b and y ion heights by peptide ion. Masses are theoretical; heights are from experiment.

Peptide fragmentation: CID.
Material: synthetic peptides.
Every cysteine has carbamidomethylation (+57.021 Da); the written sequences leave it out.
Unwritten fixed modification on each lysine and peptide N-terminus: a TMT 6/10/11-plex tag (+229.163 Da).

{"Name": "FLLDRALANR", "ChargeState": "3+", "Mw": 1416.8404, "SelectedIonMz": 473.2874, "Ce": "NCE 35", "peaks": [[175.119,0.110,"y1"],[237.145,0.020,"y4++"],[289.162,0.030,"y2"],[350.714,1.000,"y6++"],[360.199,0.190,"y3"],[377.239,0.080,"b1"],[408.228,0.030,"y7++"],[437.771,0.370,"b5++"],[464.770,0.100,"y8++"],[490.323,0.190,"b2"],[521.312,0.090,"y9++"],[529.832,0.180,"b7++"],[544.320,0.320,"y5"],[565.350,0.240,"b8++"],[603.407,0.150,"b3"],[622.372,0.700,"b9++"],[700.421,0.020,"y6"],[718.434,0.630,"b4"],[928.532,0.050,"y8"]]}

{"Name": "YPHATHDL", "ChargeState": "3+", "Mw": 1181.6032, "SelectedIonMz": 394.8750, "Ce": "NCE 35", "peaks": [[132.102,0.070,"y1"],[247.129,0.193,"y2"],[314.176,0.632,"b3++"],[347.169,0.035,"y6++"],[349.695,0.140,"b4++"],[384.188,0.123,"y3"],[400.219,0.053,"b5++"],[468.748,0.491,"b6++"],[485.235,0.088,"y4"],[490.286,0.175,"b2"],[526.262,1.000,"b7++"],[556.273,0.404,"y5"],[627.345,0.035,"b3"],[698.382,0.053,"b4"],[799.430,0.070,"b5"]]}

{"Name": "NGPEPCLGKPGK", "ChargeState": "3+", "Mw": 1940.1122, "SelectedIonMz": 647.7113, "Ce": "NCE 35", "peaks": [[188.642,0.010,"y1++"],[344.213,0.150,"b1"],[376.276,0.120,"y1"],[401.235,0.070,"b2"],[433.297,0.060,"y2"],[444.308,0.100,"y4++"],[472.818,0.200,"y5++"],[529.360,0.180,"y6++"],[530.350,0.800,"y3"],[609.376,0.080,"y7++"],[627.330,0.900,"b4"],[657.902,0.580,"y8++"],[706.392,1.000,"b9++"],[722.423,0.040,"y9++"],[724.383,0.020,"b5"],[754.918,0.030,"b10++"],[770.950,0.190,"y10++"],[799.460,0.500,"y11++"],[884.413,0.250,"b6"],[944.629,0.060,"y5"],[997.497,0.020,"b7"],[1054.519,0.020,"b8"],[1057.713,0.030,"y6"],[1314.797,0.020,"y8"]]}